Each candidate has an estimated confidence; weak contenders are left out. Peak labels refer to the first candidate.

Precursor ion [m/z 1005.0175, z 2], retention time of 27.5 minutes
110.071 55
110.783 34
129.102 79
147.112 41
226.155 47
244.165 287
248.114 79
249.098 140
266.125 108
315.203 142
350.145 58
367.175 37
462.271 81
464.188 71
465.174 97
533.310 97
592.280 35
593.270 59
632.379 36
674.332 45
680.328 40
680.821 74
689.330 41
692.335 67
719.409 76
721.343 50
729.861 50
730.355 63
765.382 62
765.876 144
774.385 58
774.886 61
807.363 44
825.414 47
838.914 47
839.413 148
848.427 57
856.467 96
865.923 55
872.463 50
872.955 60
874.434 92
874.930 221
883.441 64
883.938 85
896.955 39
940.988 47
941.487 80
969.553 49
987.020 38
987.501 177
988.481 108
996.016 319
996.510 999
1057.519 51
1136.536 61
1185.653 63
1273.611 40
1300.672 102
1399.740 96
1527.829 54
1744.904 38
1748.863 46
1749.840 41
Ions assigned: 147.112: y1 +K, 244.165: y2 +P, 315.203: y3 +A, 462.271: y4 +F, 533.310: y5 +A, 632.379: y6 +V, 719.409: y7 +S, 856.467: y8 +H, 969.553: y9 +L, 1185.653: y11 +CL, 1300.672: y12 +D, 1399.740: y13 +V, 1527.829: y14 +K, 872.463: y16(2+) +TD, 940.988: y17(2+) +H, 266.125: b2 +QH, 367.175: b3 +T, 689.330: b12(2+), 774.385: b14(2+) +VA, 883.441: b16(2+) +FA, 129.102: y1-H2O, 226.155: y2-H2O, 248.114: b2-H2O, 249.098: b2-NH3, 350.145: b3-NH3, 464.188: b4-H2O, 465.174: b4-NH3, 592.280: b5-H2O, 593.270: b5-NH3, 692.335: b6-NH3, 807.363: b7-NH3, 1136.536: b10-NH3, 680.328: b12-H2O(2+), 680.821: b12-NH3(2+), 729.861: b13-H2O(2+), 730.355: b13-NH3(2+), 765.382: b14-H2O(2+), 765.876: b14-NH3(2+), 838.914: b15-H2O(2+), 839.413: b15-NH3(2+), 874.434: b16-H2O(2+), 874.930: b16-NH3(2+), 996.016: parent-H2O(2+), 996.510: parent-NH3(2+), 110.071: immonium H, 774.886: b14(2+)+i, 883.938: b16(2+)+i, 941.487: y17(2+)+i
Best match: QHTDKVDCLLHSVAFAPK
Probability: 0.99
Modifications: none | Theoretical neutral mass: 2008.0200 Da | Precursor mass error: +0.2 ppm | Matched intensity: 84% | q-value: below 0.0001 | Protein's organism: Akkermansia muciniphila | Precursor neutral mass: 2008.020 Da | Stretches of unproven order: C8-L9

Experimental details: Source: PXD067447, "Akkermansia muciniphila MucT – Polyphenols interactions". The sample derives from Akkermansia muciniphila ATCC BAA-835. Sample conditions: strain: MucT (ATCC BAA-835); material: cells; medium: basal medium; treatment: vehicle control; time: 21 h. Peptides were produced with trypsin as the protease. How were the spectra acquired? On Orbitrap Exploris 480, using HCD.